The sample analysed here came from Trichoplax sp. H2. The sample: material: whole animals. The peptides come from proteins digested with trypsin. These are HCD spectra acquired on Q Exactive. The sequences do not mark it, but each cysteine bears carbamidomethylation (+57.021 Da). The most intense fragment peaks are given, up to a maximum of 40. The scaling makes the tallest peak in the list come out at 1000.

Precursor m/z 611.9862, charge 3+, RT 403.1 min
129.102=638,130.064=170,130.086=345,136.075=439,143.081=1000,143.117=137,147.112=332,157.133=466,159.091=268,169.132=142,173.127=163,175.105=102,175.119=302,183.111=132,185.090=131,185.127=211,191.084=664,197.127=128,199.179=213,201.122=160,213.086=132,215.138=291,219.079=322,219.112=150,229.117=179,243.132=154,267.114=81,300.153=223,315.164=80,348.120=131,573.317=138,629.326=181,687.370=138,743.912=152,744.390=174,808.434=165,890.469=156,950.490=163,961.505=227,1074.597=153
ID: SMELLDALAMQQLKDK
Confidence: very high, 99%
Runners-up: nothing close
Modifications: none
Error: -0.5 ppm
Cleavages seen: 8 of 15
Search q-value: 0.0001
Precursor neutral mass: 1832.937 Da
Peaks accounted for: y1 = 147.112, y7 = 890.469, y8 = 961.505, y9 = 1074.597, y10^2 = 573.317, y12^2 = 687.370, y13^2 = 743.912, y14^2 = 808.434, b2 = 219.079, b3 = 348.120, y1-H2O = 129.102, y1-NH3 = 130.086, a2 = 191.084, int(LDA) = 300.153